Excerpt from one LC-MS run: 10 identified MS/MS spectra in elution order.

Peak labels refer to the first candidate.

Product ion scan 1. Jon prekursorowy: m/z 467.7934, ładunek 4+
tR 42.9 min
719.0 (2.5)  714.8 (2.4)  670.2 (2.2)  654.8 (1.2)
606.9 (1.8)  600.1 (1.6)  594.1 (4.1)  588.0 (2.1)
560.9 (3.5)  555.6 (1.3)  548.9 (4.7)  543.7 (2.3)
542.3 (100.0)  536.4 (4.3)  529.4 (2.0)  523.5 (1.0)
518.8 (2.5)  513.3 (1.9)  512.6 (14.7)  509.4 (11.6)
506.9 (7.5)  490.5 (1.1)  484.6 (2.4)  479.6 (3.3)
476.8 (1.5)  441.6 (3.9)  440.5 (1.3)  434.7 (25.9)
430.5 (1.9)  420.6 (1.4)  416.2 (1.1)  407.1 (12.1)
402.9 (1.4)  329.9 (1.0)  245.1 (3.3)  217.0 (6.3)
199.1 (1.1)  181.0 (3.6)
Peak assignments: b9++ or y14+++ 542.3, y9++ 506.9, a2 217.0, b2 245.1, y12++ 714.8, y5 529.4
Match: DEPVKMRKVKKLVKVA [99%]
Modifications: none; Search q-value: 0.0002; Organism: Schizosaccharomyces pombe

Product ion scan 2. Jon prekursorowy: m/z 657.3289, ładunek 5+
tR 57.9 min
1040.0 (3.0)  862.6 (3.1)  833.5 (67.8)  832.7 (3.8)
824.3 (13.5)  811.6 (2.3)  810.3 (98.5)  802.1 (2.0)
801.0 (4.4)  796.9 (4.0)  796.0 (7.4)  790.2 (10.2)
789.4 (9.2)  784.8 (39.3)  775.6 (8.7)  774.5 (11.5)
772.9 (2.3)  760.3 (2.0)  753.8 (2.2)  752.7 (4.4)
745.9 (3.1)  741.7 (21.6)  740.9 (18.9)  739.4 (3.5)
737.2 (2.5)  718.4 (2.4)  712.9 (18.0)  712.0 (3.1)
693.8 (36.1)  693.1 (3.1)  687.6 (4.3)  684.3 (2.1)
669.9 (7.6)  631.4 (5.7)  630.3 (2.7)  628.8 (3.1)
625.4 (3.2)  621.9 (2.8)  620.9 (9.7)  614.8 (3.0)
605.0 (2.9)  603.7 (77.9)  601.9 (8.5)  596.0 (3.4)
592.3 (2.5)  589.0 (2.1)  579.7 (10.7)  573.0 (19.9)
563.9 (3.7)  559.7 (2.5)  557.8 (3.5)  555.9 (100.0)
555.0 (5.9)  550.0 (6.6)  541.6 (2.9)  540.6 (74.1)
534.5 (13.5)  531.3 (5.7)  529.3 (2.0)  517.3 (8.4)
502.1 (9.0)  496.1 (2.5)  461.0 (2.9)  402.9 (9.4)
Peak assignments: y16+++ 555.9, b15++ 810.3, b15+++ 540.6, y15++ 784.8, b20+++ 693.8, b16+++ 573.0, y14++ 740.9, b14++ 774.5, b7 790.2, b18+++ 620.9, b17+++ 601.9, y7 718.4
Match: DAGYRRAEKKDEGAAPSGFAPSFRGGFGRPQ [90%]
Modifications: none; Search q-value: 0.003; Organism: Schizosaccharomyces pombe

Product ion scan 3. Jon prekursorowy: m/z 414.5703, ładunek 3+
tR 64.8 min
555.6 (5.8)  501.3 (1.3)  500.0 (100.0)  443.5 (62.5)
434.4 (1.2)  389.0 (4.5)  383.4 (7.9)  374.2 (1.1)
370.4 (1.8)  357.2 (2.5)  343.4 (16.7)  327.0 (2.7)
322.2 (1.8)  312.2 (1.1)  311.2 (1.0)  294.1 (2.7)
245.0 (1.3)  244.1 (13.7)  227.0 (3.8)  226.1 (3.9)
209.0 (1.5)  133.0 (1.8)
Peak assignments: y9++ 500.0, y8++ 443.5, y6++ 343.4, b2 244.1, b2-H2O 226.1, b3 357.2
Match: DQIAEARLRIG [90%]
Modifications: none; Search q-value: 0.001; Organism: Schizosaccharomyces pombe

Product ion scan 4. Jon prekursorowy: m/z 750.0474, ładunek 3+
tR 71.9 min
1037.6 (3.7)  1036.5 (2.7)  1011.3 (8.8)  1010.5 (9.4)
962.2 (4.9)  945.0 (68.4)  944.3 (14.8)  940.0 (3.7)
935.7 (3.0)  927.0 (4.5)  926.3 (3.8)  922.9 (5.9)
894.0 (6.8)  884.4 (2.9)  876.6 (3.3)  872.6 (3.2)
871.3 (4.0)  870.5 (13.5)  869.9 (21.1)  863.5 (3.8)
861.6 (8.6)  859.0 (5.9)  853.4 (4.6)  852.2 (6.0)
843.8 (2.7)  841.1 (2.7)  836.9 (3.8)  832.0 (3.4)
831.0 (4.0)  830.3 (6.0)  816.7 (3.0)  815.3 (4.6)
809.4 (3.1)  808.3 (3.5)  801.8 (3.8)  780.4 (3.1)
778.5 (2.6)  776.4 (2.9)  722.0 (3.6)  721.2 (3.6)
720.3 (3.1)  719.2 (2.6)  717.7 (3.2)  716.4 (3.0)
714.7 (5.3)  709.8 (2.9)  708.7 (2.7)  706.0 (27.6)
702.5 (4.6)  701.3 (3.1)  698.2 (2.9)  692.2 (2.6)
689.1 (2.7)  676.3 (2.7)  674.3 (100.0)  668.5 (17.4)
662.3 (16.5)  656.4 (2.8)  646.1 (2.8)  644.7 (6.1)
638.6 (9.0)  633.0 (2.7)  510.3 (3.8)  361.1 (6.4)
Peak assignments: y19+++ 674.3, b17++ 945.0, y20-H2O+++ 706.0, y16++ 869.9, b18+++ 662.3, y19++ 1010.5, y4 361.1, b5 510.3
Match: DLPALPQDRTTSTYRATPSSA [90%]
Modifications: none; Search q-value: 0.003; Organism: Schizosaccharomyces pombe

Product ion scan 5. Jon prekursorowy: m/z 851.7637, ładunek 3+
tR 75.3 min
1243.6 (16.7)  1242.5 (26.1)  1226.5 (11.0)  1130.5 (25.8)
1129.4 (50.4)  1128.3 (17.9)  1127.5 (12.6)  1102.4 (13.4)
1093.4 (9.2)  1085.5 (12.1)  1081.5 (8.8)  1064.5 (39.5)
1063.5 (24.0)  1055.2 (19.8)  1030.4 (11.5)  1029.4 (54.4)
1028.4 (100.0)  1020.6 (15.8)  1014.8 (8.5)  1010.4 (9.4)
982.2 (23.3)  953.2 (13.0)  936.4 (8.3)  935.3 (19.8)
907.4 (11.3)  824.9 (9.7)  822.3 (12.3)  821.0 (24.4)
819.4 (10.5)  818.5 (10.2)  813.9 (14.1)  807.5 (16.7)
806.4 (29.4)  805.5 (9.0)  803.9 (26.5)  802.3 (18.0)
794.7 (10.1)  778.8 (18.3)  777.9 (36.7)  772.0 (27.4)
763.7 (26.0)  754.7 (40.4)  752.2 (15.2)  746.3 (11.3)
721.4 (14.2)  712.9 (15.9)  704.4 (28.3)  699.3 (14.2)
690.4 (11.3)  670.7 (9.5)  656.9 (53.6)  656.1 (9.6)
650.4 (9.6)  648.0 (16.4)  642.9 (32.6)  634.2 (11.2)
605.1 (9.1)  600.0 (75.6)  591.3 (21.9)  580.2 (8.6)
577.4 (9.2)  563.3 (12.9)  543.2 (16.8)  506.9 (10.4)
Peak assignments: y9 1028.4, b10++ 600.0, y9 13C 1029.4, y10 1129.4, b20+++ 777.9, b6 704.4, y14++ 803.9, y11 1242.5, y10 13C 1130.5, y18++ 1063.5, y17++ 982.2, b5 591.3, y7 802.3, y11 13C 1243.6, b12++ 712.9, a5 563.3, y19++ 1127.5, b7 818.5, y9-H2O 1010.4
Match: DAIKYLNEHNILTPEGEQHKFG [99%]
Modifications: none; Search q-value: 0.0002; Organism: Schizosaccharomyces pombe

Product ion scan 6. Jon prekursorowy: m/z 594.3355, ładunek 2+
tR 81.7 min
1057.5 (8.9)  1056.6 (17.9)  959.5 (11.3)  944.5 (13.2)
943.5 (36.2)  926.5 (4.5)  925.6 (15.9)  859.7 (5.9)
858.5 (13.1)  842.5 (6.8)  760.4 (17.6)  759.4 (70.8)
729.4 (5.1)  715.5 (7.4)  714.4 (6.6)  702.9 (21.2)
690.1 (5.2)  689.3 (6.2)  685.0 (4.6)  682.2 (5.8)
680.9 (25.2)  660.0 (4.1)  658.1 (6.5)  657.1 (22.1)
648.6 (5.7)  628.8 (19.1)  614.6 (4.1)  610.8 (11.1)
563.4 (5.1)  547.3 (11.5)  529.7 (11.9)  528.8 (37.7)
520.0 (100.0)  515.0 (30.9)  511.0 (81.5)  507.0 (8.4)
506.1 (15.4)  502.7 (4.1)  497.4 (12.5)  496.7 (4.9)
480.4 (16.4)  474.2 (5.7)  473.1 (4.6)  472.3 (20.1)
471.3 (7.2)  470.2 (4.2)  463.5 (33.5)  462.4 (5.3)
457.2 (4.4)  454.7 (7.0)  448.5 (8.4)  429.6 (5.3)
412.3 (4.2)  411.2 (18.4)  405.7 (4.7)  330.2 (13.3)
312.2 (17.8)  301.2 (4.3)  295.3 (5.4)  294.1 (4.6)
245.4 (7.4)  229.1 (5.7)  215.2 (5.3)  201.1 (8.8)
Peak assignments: y7 759.4, b10++ 528.8, b9 943.5, b9++ 472.3, b4-H2O 411.2, b10 1056.6, b3-H2O 312.2, y7 13C 760.4, y9++ 480.4, b3 330.2, b9 13C 944.5, y8 858.5, y9 959.5, b10 13C 1057.5, a2 201.1, b8 842.5, b7 714.4, y8 13C 859.7, y4 474.2, b2 229.1, y4-NH3 457.2, b4-H2O 13C 412.3
Match: DLTVGNNKTLL [99%]
Modifications: none; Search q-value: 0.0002; Organism: Homo sapiens

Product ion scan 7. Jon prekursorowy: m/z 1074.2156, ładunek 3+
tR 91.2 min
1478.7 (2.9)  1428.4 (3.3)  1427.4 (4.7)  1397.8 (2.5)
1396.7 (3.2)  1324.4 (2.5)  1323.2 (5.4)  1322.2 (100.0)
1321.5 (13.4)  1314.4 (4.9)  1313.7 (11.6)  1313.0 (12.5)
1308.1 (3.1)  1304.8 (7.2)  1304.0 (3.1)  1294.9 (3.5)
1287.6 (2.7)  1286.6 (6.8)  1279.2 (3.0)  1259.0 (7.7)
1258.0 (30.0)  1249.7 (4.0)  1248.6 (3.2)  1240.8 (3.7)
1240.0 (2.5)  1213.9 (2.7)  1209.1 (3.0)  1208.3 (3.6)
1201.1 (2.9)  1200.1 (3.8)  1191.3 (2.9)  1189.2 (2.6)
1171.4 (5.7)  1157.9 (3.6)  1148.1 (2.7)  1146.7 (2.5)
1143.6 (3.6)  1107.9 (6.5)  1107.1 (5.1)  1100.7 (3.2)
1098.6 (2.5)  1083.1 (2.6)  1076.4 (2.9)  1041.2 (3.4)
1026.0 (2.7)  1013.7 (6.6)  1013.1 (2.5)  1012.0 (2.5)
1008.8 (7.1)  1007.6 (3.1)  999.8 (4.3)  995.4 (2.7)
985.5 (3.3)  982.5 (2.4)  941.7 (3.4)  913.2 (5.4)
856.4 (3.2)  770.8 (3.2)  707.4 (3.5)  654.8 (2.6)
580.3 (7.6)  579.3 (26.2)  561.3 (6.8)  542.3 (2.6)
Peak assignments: b25++ 1258.0, y6 579.3, b27++ or y14-H2O 1321.5, b27-H2O++ 1313.0, y6 13C 580.3, y6-H2O 561.3, y12 1171.4, b22++ 1107.1, b30++ 1427.4, y8 707.4, b12 1294.9, b19++ 941.7
Match: DELAGKRNVVIVSSAGNNGPAYTTVGAPGGTTF [90%]
Modifications: none; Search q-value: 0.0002; Organism: Schizosaccharomyces pombe

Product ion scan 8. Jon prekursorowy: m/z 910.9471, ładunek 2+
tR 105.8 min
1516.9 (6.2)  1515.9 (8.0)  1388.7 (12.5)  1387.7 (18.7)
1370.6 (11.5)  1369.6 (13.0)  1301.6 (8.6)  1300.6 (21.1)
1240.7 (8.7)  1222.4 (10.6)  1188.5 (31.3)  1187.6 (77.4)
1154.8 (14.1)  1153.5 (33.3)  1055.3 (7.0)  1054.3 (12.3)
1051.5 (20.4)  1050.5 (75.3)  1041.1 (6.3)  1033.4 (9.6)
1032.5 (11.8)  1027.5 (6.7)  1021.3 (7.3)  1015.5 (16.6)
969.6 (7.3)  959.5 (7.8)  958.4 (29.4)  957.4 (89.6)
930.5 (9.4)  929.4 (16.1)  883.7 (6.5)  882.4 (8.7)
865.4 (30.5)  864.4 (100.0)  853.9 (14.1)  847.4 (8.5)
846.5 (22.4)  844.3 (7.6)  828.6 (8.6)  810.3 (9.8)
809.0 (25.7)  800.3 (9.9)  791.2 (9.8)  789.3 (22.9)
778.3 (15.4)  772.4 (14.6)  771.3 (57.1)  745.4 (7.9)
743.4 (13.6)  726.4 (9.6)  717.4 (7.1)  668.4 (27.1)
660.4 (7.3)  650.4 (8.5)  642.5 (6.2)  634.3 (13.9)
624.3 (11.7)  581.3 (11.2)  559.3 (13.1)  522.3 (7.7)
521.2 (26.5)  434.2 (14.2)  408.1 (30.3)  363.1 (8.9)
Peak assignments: y8 864.4, b7 957.4, y10 1187.6, y9 1050.5, b6 771.3, b9 1153.5, y10 13C 1188.5, y8 13C 865.4, b3 408.1, b7 13C 958.4, y6 668.4, b4 521.2, b13++ 809.0, y8-H2O 846.5, y11 1300.6, y9 13C 1051.5, b11 1387.7, a7 929.4, b6 13C 772.4, y4 434.2, y14++ 853.9, b5 634.3, a6 743.4, b11-H2O 1369.6, b11 13C 1388.7, b8 1054.3, y9-H2O 1032.5, b11-H2O 13C 1370.6, y5 581.3, y9-H2O 13C 1033.4, b10 1240.7, y11 13C 1301.6, y6-H2O 650.4, b12 1515.9, b4 13C 522.3, y14-H2O++ 844.3, b8 13C 1055.3, b12 13C 1516.9
Match: DEYLIHWPVSFKTGE [99%]
Modifications: none; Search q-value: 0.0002; Organism: Schizosaccharomyces pombe

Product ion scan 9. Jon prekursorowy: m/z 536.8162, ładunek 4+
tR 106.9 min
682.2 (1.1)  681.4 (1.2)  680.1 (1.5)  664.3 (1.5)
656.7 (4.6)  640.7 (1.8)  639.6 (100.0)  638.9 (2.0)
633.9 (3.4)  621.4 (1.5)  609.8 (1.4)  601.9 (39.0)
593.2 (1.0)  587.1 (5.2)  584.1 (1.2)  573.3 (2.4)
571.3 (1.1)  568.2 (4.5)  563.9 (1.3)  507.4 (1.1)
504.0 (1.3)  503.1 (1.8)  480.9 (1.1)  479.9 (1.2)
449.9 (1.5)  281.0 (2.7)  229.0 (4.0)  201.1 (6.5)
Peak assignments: y18+++ 639.6, y17+++ 601.9, a2 201.1, y13++ 656.7, b2 229.0
Match: DLLSLYKAVDKIGVNRVGIA [90%]
Modifications: none; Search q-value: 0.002; Organism: Schizosaccharomyces pombe

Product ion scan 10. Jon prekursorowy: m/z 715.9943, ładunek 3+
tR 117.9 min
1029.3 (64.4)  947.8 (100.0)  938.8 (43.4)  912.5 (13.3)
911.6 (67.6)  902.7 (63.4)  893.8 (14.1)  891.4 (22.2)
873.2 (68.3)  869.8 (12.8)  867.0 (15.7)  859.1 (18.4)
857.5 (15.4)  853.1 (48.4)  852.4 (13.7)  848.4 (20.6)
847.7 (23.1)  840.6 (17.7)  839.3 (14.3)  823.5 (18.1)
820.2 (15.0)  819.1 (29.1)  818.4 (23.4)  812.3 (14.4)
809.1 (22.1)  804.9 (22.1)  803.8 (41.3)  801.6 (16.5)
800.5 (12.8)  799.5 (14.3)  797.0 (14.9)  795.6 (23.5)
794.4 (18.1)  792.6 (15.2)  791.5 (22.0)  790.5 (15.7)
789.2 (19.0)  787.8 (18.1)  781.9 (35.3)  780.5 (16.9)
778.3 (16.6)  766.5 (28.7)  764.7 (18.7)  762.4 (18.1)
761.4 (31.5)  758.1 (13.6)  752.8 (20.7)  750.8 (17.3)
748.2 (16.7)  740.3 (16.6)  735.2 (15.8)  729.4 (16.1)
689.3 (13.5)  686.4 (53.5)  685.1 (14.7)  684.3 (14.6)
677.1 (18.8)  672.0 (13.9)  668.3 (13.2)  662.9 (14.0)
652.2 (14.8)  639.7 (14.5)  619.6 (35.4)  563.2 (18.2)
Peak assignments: b16++ 947.8, b17++ 1029.3, b13++ 766.5, y7 891.4
Match: DLTHNPEFTSIEFYQAYA [90%]
Modifications: none; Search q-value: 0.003; Organism: Schizosaccharomyces pombe

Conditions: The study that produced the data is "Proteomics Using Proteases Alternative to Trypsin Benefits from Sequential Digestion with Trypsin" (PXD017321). The sample material stems from Schizosaccharomyces pombe OY26. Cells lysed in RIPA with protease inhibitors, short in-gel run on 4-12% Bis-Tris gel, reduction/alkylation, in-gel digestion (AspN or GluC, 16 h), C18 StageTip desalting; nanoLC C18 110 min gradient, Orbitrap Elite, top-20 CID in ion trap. Conditions of this sample: strain: oy26; material: whole cell lysate; extract: in-gel digest with AspN. The peptides result from digestion with Asp-N. Acquisition: CID on LTQ Orbitrap Elite. Low-resolution MS/MS; allow 0.5 m/z on fragment masses.